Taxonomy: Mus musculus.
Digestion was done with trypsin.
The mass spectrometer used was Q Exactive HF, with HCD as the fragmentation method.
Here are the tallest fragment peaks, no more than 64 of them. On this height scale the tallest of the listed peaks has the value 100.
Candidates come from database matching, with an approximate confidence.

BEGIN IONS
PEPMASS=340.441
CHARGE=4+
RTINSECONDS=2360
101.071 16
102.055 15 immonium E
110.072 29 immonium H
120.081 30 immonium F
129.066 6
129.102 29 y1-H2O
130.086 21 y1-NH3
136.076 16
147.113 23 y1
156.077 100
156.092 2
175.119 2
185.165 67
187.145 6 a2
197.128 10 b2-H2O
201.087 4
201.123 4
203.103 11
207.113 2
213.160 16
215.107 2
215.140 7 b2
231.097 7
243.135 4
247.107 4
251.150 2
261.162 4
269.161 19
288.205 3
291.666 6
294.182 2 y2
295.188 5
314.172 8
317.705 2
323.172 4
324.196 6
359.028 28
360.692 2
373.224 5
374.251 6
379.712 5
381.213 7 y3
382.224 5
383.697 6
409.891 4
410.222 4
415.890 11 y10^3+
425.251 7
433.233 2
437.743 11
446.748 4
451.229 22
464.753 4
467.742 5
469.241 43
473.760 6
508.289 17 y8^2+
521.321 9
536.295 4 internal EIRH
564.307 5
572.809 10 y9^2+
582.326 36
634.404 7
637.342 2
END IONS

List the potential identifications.
1. LTEIRHEVSFK, probability 99%

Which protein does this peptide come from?
Zinc finger MYM-type protein 2 (Zmym2, Q9CU65), residues 430 to 440.